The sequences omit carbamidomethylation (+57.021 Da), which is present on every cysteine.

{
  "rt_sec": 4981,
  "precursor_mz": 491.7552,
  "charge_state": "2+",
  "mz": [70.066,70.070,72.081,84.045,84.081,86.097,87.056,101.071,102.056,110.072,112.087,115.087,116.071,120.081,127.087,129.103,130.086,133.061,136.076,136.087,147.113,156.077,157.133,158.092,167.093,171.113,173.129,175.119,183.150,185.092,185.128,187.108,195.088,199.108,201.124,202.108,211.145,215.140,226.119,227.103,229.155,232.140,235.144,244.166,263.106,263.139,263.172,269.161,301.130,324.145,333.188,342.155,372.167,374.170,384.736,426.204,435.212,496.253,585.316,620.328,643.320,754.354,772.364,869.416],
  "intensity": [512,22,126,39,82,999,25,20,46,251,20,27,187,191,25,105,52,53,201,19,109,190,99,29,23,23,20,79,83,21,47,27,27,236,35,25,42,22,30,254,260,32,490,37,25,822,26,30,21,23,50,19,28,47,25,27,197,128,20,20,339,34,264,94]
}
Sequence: LPEFYTGR (confidence 99%)
Mods: none | Explained intensity: 53% | Bonds covered: 7 of 7 | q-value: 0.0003 | Organism: Caenorhabditis elegans | Observed mass: 981.496 Da | Residues whose order the peaks leave open: none
Identified fragments:
y1: 175.119
y2: 232.140
y3: 333.188
y4: 496.253
y5: 643.320
y6: 772.364
y7: 869.416
y7(2+): 435.212
b2: 211.145
y1-NH3: 158.092
y6-H2O: 754.354
y7-H2O(2+): 426.204
a2: 183.150
int(PE-CO): 199.108
int(PE): 227.103
int(PEF): 374.170
P immonium: 70.066
E-H2O immonium: 84.045
L/I immonium: 86.097
E immonium: 102.056
R-NH3 immonium: 112.087
F immonium: 120.081
Y immonium: 136.076

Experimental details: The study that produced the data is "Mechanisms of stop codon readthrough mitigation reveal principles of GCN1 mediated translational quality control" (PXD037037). The study covers Caenorhabditis elegans and Homo sapiens. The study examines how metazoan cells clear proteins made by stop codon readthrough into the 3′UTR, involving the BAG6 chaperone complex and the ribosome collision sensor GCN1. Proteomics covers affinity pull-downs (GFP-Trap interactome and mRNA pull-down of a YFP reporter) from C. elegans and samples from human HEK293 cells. The sample was digested using trypsin. The measurements used Q Exactive HF as the mass spectrometer and HCD for fragmentation.